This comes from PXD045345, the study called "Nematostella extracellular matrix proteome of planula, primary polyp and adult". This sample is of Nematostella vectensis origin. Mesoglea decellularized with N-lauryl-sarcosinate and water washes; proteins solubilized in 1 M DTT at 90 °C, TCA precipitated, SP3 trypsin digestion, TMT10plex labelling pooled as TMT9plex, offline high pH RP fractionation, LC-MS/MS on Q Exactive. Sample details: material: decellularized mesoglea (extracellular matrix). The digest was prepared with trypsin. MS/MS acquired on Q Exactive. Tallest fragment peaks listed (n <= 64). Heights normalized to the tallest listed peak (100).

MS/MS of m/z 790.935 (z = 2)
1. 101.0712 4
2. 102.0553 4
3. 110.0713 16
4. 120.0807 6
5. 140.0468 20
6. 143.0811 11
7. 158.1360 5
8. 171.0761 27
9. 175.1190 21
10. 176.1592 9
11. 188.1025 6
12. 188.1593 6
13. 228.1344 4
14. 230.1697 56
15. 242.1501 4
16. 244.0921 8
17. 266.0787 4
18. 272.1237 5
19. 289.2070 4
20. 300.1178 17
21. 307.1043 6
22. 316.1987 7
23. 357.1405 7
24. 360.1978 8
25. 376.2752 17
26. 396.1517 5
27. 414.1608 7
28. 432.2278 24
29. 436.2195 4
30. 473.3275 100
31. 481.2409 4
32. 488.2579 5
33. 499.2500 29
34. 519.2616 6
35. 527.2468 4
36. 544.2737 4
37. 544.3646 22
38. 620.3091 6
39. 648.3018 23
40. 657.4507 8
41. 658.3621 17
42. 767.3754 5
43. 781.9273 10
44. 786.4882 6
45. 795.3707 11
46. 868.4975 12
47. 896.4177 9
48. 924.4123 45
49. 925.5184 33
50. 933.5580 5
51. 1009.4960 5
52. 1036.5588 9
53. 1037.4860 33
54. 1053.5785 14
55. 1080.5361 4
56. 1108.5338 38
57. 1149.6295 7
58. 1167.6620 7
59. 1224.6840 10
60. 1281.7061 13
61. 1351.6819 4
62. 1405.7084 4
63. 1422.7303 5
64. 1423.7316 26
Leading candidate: (+229.16)-SDSEFELAPK(+229.16) - 99%
Formula: C65[13C]8H115N13[15N]2O23 | Monoisotopic mass: 1579.8499 Da | Bond coverage: 8 of 9 | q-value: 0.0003 | Protein: Phosphodiesterase (NEMVEDRAFT_v1g30941, A7RQM4) | Residues: 10-19 | Order not shown by the fragments: S1-D2
Annotated peaks: Imm-E 102.0553 | Imm-F 120.0807 | tag ion 230.1697 | a(1) 289.2070 | y(1) 376.2752 | b(2) 432.2278 | y(2) 473.3275 | b(3) 519.2616 | y(3) 544.3646 | a(4) 620.3091 | b(4) 648.3018 | y(4) 657.4507 | a(5) 767.3754 | precursor-H2O(2+) 781.9273 | y(5) 786.4882 | b(5) 795.3707 | a(6) 896.4177 | b(6) 924.4123 | y(6) 933.5580 | a(8) 1080.5361 | b(8) 1108.5338 | y(8) 1149.6295